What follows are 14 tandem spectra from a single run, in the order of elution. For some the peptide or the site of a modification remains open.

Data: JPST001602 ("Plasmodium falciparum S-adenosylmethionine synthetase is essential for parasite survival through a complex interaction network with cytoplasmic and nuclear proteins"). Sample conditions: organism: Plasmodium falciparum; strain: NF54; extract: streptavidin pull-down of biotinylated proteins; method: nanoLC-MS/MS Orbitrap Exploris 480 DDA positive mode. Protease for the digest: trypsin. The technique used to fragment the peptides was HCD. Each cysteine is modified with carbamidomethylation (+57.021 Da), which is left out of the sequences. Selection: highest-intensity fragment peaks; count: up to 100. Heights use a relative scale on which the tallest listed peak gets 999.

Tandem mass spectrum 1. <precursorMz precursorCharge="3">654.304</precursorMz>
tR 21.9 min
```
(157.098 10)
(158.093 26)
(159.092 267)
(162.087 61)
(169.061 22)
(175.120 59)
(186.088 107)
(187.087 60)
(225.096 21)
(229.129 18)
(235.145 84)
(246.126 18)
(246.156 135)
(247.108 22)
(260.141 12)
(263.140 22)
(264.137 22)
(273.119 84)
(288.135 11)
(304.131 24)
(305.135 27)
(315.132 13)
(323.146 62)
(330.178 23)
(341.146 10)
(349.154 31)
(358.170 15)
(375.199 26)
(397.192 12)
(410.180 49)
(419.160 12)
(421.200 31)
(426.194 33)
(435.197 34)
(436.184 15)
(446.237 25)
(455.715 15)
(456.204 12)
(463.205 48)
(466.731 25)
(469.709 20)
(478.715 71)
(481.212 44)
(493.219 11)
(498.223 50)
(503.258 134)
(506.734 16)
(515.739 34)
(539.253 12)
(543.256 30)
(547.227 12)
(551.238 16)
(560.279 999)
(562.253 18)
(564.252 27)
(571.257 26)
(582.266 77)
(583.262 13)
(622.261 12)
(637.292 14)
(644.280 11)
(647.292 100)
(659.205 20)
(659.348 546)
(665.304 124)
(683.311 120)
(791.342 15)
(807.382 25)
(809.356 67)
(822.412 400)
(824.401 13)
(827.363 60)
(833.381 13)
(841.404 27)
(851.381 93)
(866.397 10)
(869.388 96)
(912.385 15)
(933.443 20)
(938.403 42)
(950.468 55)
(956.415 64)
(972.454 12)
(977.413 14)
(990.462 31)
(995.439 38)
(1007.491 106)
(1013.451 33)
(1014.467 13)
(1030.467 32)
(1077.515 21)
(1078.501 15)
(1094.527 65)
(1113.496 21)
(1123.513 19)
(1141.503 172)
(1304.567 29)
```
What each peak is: none made
Proposed peptide: unassigned
Seems to contain ions of: NAHSATTWSGQYVGGAEAR, charge 3, m/z 654.98; its peaks: y1 (175.120); b2 (186.088); y2 (246.156); b3 (323.146); y3 (375.199); b4 (410.180); y4 (446.237); b5 (481.212); y5 (503.258); y6 (560.279); b6 (582.266); y7 (659.348); b7 (683.311); y8 (822.412); b8 (869.388); y9 (950.468); y10 (1007.491); y11 (1094.527); b11 (1141.503); b12 (1304.567)

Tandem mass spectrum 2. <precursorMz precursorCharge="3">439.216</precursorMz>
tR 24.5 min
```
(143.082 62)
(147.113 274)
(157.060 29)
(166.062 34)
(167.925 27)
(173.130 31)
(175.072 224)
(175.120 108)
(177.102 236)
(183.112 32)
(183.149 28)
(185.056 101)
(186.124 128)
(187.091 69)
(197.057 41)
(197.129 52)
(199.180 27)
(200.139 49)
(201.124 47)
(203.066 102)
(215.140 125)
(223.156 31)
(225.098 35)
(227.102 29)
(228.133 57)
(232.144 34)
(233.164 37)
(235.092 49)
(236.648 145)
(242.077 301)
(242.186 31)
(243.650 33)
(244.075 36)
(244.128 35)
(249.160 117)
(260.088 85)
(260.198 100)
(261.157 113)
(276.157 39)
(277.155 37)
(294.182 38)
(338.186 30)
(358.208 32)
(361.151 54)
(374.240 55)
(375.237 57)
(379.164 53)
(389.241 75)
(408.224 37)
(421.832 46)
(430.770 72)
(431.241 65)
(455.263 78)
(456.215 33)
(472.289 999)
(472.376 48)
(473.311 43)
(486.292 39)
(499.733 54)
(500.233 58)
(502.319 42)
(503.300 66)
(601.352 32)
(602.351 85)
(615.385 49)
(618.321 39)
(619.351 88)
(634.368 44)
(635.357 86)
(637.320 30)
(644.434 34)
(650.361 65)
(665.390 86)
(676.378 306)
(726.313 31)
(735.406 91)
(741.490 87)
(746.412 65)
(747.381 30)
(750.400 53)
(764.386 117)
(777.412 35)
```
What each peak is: none made
Proposed peptide: unknown

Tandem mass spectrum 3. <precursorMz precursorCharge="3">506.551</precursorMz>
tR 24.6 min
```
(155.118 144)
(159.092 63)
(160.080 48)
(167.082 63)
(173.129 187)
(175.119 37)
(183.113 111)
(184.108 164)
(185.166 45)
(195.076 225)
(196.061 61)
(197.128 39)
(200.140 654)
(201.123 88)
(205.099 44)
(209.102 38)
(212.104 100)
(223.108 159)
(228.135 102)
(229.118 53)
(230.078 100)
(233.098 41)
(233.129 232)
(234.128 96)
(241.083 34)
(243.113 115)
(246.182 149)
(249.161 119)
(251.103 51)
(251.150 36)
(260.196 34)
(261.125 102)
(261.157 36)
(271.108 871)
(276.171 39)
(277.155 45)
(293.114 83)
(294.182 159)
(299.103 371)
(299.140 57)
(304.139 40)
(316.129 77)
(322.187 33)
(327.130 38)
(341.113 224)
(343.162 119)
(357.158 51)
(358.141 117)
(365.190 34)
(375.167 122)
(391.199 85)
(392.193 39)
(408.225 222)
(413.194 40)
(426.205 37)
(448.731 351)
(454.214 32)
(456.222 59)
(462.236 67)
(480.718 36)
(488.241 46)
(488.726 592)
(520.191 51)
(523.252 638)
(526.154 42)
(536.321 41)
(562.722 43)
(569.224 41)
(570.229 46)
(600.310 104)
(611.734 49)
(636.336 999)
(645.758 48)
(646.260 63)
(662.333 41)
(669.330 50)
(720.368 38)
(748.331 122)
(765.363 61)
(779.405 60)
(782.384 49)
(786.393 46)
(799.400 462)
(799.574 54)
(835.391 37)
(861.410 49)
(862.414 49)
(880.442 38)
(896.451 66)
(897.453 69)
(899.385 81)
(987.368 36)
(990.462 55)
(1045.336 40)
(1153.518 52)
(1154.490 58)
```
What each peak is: none made
Proposed peptide: not identified

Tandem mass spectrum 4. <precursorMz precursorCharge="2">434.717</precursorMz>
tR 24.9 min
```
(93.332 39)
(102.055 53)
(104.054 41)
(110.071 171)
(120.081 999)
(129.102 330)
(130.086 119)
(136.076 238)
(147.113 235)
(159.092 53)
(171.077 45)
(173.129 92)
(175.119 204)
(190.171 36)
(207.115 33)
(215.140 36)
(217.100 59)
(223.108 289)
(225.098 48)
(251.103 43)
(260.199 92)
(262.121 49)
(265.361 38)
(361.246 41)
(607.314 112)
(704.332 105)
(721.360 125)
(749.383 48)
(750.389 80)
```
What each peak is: Imm-F (120.081); y1-H2O (129.102); y1 (147.113); y6 (721.360); y1-NH3 (130.086); y5 (607.314); y6-NH3 (704.332); y2 (260.199); b2 (262.121); y3 (361.246); Imm-M (104.054); int TL (215.140)
Proposed peptide: FNMDTLK
Certainty: highly likely, 90%
Bond coverage: 5 of 6

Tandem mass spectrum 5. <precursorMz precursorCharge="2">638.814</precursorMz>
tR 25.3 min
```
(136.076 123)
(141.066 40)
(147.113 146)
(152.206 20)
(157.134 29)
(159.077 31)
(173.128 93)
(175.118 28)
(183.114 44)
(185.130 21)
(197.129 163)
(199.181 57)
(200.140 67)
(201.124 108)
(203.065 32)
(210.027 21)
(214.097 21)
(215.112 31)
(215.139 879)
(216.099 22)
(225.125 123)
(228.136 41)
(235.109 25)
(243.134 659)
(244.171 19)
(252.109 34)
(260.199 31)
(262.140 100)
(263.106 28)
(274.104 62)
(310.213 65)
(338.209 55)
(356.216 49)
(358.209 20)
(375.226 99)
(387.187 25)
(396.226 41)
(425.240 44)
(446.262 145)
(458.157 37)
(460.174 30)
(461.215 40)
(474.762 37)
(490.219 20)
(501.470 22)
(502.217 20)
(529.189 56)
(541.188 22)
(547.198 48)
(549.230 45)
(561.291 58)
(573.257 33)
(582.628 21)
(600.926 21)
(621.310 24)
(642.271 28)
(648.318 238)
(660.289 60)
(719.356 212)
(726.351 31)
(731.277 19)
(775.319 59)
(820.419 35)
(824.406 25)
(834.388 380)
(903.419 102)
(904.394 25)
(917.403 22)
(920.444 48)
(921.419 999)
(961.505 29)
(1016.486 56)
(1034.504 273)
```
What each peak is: none made
Proposed peptide: none found

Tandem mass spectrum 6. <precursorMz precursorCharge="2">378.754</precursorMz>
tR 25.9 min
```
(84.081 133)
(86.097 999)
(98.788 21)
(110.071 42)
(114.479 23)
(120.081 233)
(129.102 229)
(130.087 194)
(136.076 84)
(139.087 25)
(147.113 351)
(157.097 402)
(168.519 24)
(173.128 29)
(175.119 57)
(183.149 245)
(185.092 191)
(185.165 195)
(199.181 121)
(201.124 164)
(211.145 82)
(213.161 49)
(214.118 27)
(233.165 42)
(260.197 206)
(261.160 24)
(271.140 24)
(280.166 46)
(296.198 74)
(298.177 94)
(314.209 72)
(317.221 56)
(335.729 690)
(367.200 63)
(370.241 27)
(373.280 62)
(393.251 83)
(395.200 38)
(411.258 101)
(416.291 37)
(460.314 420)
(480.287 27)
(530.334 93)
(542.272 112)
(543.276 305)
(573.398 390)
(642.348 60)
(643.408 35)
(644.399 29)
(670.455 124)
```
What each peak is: Imm-L/I (86.097); y1 (147.113); y1-H2O (129.102); y2 (260.197); y1-NH3 (130.087); Imm-K-NH3 (84.081); a2 (199.181); y5 (530.334); y3 (317.221); y4 (416.291); y6 (643.408); b5-NH3 (480.287); precursor-NH3 2+ (370.241); int NVG (271.140)
Proposed peptide: LINVGLK
Certainty: highly likely, 90%
Bond coverage: 6 of 6

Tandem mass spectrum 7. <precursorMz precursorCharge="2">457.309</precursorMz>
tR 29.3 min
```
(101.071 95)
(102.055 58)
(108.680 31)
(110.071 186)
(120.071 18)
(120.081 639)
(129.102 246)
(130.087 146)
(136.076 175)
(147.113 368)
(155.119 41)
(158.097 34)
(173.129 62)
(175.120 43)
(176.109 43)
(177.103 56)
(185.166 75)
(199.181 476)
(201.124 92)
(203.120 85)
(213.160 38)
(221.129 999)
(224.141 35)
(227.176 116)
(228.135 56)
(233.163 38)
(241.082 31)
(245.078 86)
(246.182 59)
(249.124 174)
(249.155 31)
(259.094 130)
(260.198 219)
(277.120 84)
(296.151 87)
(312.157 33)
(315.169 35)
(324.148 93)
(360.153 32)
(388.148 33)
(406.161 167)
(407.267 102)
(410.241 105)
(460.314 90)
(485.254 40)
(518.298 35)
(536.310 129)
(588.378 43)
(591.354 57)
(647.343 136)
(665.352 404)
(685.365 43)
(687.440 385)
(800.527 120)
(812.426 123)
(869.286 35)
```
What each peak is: a2 (199.181); y6 (687.440); y1 (147.113); y1-H2O (129.102); y2 (260.198); y1-NH3 (130.087); y7 (800.527); b2 (227.176); Imm-Q (101.071); y4 (460.314); y5 (588.378); int VQS (315.169)
Proposed peptide: IIVQSIIK
Certainty: highly likely, 90%
Bond coverage: 6 of 7

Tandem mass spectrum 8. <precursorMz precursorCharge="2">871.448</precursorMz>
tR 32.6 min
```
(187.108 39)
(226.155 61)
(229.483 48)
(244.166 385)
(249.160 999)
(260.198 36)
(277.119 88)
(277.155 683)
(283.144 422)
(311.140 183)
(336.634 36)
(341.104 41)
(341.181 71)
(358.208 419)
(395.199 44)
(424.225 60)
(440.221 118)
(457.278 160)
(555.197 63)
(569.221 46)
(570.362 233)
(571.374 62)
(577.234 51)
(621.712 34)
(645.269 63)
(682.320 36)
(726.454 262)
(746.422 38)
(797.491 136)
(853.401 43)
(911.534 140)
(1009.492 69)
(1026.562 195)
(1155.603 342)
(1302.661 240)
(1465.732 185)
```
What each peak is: none made
Proposed peptide: not identified

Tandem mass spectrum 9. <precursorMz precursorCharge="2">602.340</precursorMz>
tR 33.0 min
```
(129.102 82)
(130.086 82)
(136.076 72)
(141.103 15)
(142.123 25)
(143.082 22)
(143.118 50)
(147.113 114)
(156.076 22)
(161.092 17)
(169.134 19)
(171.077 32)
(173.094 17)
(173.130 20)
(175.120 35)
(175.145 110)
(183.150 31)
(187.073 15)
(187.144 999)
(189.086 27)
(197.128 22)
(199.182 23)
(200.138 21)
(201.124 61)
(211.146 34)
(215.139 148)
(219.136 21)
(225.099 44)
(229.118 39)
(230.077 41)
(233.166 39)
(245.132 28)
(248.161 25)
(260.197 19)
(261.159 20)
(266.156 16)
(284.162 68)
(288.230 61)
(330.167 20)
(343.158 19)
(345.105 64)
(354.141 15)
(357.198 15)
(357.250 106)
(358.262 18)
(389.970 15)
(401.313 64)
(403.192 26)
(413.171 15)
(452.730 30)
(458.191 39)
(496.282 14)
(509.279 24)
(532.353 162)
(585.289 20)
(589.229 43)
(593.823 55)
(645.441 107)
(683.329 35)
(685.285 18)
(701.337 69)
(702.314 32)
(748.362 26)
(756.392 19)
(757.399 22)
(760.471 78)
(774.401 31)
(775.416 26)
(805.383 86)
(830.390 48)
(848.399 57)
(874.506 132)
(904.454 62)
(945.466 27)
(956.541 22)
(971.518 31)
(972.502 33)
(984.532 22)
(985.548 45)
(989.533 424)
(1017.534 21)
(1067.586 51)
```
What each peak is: none made
Proposed peptide: no confident match

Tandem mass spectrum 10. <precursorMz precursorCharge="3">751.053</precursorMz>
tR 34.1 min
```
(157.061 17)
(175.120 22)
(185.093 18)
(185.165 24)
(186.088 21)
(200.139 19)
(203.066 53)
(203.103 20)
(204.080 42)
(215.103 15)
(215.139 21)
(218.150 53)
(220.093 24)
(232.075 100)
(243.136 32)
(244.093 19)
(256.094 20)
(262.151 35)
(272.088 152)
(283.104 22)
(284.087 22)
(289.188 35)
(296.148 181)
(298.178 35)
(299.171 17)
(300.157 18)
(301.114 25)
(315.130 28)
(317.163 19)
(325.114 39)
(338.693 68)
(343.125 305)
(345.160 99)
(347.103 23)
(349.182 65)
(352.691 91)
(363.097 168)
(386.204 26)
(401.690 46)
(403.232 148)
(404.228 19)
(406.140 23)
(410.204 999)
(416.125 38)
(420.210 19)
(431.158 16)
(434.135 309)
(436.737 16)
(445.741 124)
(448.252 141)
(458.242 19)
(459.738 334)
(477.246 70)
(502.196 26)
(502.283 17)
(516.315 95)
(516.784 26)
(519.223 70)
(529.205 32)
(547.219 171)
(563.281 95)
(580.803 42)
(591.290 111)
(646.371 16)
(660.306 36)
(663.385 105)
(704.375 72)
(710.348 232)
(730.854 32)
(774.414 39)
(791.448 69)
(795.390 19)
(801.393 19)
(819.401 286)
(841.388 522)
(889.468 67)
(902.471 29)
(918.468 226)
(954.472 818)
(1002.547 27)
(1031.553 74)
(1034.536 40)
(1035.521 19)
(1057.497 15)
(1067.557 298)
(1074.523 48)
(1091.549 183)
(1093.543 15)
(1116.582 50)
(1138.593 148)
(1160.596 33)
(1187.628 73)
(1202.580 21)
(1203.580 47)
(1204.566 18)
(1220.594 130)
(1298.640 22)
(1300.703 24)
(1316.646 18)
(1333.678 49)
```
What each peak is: none made
Proposed peptide: not identified
Seems to contain ions of: SDCAIIMFDVSSR, charge 2, m/z 750.85; its peaks: y1 (175.120); b2 (203.066); y2 (262.151); y3 (349.182); b3 (363.097); b4 (434.135); y4 (448.252); b5 (547.219); y5 (563.281); b6 (660.306); y6 (710.348); y7 (841.388); y8 (954.472); y9 (1067.557); y10 (1138.593)

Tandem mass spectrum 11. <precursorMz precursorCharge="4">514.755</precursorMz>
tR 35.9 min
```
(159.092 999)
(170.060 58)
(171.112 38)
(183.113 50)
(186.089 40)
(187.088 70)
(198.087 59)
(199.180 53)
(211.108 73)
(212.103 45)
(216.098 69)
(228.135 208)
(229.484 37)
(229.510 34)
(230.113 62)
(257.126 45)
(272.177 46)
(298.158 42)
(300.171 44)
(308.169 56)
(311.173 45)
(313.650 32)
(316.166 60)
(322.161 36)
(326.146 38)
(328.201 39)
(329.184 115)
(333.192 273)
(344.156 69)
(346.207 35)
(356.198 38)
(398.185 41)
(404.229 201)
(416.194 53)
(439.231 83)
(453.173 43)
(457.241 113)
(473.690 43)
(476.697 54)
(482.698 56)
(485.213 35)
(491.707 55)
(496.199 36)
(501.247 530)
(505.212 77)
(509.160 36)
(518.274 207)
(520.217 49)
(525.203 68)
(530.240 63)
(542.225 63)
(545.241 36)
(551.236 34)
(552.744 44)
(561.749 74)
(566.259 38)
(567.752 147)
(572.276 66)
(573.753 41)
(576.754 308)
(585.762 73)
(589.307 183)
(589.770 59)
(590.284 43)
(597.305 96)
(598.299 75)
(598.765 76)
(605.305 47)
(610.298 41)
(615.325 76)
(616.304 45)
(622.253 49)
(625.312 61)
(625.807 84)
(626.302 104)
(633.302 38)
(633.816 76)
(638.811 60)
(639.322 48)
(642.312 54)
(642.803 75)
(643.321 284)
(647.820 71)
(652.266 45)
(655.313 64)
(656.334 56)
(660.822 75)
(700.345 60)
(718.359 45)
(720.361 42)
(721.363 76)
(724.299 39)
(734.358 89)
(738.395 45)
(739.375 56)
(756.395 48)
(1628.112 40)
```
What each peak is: none made
Proposed peptide: unknown

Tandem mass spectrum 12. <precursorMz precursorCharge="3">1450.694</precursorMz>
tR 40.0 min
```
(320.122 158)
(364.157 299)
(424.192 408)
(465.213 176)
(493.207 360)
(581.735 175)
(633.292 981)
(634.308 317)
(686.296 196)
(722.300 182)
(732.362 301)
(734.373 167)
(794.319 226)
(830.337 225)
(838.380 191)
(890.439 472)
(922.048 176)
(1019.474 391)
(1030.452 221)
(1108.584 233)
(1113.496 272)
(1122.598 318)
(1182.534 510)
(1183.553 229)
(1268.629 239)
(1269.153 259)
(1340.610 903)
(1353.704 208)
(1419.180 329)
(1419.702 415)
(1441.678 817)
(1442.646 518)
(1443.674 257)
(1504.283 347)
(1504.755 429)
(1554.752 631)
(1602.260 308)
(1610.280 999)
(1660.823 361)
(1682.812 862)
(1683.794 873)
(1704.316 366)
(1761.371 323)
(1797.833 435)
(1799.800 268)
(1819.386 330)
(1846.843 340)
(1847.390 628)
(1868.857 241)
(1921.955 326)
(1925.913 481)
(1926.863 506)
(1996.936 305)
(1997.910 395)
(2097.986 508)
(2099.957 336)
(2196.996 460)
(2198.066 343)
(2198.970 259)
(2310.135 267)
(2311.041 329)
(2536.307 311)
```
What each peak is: none made
Proposed peptide: unknown

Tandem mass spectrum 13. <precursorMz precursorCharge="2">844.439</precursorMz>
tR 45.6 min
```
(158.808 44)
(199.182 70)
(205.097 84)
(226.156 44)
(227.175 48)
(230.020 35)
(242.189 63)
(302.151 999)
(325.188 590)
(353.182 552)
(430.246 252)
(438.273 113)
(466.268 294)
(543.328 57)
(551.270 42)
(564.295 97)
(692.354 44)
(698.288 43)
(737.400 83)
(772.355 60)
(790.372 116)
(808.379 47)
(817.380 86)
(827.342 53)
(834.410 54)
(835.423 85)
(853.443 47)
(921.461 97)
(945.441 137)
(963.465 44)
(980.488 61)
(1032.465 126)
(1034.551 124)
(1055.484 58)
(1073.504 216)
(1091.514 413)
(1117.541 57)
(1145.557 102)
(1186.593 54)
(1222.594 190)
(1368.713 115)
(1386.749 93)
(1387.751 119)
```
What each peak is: none made
Proposed peptide: unassigned

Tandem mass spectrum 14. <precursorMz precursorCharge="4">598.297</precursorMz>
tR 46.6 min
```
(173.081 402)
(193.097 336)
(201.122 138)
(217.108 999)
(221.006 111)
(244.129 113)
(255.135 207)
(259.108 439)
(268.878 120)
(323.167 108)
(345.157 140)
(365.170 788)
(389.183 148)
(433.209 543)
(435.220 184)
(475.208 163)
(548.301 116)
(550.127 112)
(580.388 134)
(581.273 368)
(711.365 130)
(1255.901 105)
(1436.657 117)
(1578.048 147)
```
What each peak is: none made
Proposed peptide: no confident match